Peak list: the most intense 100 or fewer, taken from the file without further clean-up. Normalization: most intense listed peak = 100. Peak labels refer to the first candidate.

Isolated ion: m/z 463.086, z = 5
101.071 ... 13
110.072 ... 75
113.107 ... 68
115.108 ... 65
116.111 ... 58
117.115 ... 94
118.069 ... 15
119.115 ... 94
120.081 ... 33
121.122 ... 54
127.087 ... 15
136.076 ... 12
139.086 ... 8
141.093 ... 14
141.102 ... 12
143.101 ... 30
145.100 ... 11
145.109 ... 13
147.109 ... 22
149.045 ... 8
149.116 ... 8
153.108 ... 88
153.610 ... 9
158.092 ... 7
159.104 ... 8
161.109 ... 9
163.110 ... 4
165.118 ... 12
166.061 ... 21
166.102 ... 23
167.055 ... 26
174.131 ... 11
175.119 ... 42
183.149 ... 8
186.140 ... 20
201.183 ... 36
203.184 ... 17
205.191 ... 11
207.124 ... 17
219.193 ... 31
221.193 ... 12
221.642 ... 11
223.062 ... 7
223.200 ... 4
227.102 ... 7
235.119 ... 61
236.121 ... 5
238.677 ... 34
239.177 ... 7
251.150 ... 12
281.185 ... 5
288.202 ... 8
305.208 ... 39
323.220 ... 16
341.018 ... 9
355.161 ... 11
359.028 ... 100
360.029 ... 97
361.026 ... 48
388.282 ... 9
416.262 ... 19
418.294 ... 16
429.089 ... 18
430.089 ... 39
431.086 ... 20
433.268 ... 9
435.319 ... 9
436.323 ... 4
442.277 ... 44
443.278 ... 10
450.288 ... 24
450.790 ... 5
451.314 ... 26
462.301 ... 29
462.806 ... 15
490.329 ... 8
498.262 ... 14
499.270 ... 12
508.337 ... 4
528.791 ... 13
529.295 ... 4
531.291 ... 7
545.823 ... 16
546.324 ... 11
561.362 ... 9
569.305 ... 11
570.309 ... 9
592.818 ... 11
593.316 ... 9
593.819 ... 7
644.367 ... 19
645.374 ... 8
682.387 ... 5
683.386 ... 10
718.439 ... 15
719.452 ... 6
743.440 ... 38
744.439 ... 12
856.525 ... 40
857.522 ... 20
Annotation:
y1 +R 175.119
y2 +L 288.202
y3 +Q 416.262
y4 +D 531.291
y5 +L 644.367
y6 +V 743.440
y7 +L 856.525
y9 2+ +PH 545.823
b3 +K[iTRAQ8plex]AG 561.362
b3 2+ 281.185
y1-NH3 158.092
b8-H2O 2+ 719.452
imm Q 101.071
imm H 110.072
tag reporter 113.107
tag reporter 115.108
tag reporter 116.111
tag reporter 117.115
tag reporter 119.115
tag reporter 121.122
y9 2+ iso1 546.324
y5 iso1 645.374
y6 iso1 744.439
y7 iso1 857.522
Assignment: K[iTRAQ8plex]AGK[iTRAQ8plex]LDPHLVLDQLR
Estimated probability: 65%
Other contenders: [iTRAQ8plex]-KAGK[iTRAQ8plex]LDPHLVLDQLR, probability 30%
The peaks do not settle the modification site.

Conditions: Proteolysis was carried out with trypsin. Mass spectrometer: Q Exactive.